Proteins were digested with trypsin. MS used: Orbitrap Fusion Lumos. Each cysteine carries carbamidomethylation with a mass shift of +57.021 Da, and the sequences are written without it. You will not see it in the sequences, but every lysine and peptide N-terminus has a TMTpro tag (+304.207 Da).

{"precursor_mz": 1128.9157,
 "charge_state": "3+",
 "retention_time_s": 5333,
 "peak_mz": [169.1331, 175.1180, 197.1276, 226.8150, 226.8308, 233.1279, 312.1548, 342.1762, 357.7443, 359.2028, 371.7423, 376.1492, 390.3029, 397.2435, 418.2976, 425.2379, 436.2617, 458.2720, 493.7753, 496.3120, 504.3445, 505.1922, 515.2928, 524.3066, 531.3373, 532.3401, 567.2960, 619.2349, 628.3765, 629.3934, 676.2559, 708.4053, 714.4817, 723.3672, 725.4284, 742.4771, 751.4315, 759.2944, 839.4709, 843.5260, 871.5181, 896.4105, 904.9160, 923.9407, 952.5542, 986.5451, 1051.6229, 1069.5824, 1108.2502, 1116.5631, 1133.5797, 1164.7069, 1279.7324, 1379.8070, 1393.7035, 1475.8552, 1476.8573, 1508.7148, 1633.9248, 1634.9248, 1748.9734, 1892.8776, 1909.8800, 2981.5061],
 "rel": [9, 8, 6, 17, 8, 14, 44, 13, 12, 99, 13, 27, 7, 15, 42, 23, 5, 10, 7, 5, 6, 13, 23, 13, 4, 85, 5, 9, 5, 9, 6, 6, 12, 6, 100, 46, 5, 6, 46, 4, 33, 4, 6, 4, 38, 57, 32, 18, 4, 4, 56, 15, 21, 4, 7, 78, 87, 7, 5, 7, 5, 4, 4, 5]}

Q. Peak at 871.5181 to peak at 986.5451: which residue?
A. The gap amounts to 115.0270; the matching residue is aspartate (D) at residue mass 115.0269.

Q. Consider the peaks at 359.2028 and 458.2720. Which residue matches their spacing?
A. A difference of 99.0692 is observed; it matches valine (V), residue mass 99.0684.

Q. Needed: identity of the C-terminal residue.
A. Residue: arginine (R).

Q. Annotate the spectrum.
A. y1 +R at 175.1180; y3 +PS at 359.2028; y4 +V at 458.2720; y5 +G at 515.2928; y6 +L at 628.3765; y7 +P at 725.4284; y8 +N at 839.4709; y9 +L at 952.5542; y10 +V at 1051.6229; y11 +I at 1164.7069; y12 +D at 1279.7324; y14 +PV at 1475.8552; y16 +GT at 1633.9248; b1 +I at 418.2976; b2 +N at 532.3401; b3 +P at 629.3934; b4 +I at 742.4771; b5 +E at 871.5181; b6 +D at 986.5451; b7 +M(+15.99) at 1133.5797; b9 +PY at 1393.7035; b10 +D at 1508.7148; b14 at 1909.8800; y3-NH3 at 342.1762; y7-NH3 at 708.4053; b7-CH4SO at 1069.5824; b7-NH3 at 1116.5631; a1 at 390.3029; a2 at 504.3445; a4 at 714.4817; a5 at 843.5260; internal-PV-CO at 169.1331; internal-PV at 197.1276; internal-PVD at 312.1548; internal-PYD at 376.1492; internal-PVDI at 425.2379; internal-IEDM(+15.99) at 505.1922; internal-PVDIV at 524.3066; internal-PYDEN at 619.2349; internal-PYDENG at 676.2559; y14 iso1 at 1476.8573; y16 iso1 at 1634.9248

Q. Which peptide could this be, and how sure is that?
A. INPIEDM(+15.99)PYDENGTPVDIVLNPLGVPSR [99%]

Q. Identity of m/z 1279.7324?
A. Assignment for m/z 1279.7324: y12, i.e. the last 12 residues (DIVLNPLGVPSR), charge 1+.

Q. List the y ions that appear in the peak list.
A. y1, y3, y4, y5, y6, y7, y8, y9, y10, y11, y12, y14 and y16.